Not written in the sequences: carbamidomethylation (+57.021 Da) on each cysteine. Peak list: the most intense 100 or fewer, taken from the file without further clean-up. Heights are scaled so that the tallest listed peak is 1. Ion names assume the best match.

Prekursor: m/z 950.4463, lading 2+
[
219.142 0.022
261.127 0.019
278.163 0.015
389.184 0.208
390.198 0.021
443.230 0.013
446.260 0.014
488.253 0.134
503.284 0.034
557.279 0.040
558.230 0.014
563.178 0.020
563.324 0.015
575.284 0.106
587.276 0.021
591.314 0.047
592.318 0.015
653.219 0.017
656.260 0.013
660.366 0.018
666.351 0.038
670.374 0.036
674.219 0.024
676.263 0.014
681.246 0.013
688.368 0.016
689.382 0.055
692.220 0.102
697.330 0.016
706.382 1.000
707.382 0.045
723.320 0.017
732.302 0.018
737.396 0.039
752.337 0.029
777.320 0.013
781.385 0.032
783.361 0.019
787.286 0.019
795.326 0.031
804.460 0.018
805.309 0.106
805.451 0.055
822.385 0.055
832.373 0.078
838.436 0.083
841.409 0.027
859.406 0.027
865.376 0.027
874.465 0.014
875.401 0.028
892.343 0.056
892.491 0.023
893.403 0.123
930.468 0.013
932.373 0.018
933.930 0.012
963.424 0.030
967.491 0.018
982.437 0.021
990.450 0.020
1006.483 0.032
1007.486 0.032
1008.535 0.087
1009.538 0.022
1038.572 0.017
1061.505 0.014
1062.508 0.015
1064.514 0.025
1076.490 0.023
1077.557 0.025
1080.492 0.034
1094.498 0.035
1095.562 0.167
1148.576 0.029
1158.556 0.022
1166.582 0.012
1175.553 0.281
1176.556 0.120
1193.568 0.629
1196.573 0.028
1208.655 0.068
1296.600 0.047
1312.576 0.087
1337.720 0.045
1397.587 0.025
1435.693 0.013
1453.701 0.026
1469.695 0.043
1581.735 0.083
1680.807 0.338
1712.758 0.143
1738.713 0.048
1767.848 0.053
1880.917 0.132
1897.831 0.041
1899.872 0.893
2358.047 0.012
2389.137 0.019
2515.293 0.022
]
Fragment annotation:
390.198 y4
503.284 y5 +L
666.351 y6 +Y
737.396 y7 +A
838.436 y8 +T
1008.535 y10 +GI
1095.562 y11 +S
1208.655 y12 +L
1337.720 y13 +E
563.178 b5
692.220 b6 +E
805.309 b7 +L
892.343 b8 +S
1397.587 b13
1581.735 b15 +LA
1077.557 y11-H2O
674.219 b6-H2O
787.286 b7-H2O
1899.872 precursor
1009.538 y10 isotope
Assignment: SCADEELSGITAYLADGK (confidence 99%)
Error: +11.2 ppm | Matched intensity: 28% | Backbone bonds with an ion: 10 of 17 | Neutral mass: 1898.878 Da

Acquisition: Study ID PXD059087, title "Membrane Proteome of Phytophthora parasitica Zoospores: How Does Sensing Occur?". The sample was taken from Phytophthora nicotianae. Sample conditions: material: zoospore flagella membrane fraction; time: zoospore stage; medium: V8 liquid medium, then 2% water agar for 7 days, zoospores released in water; extract: membrane-enriched (Mem-PER), SDS-PAGE gel band in-gel tryptic digest. The protein sample was treated with trypsin for digestion. Tandem mass spectra were obtained on timsTOF Pro.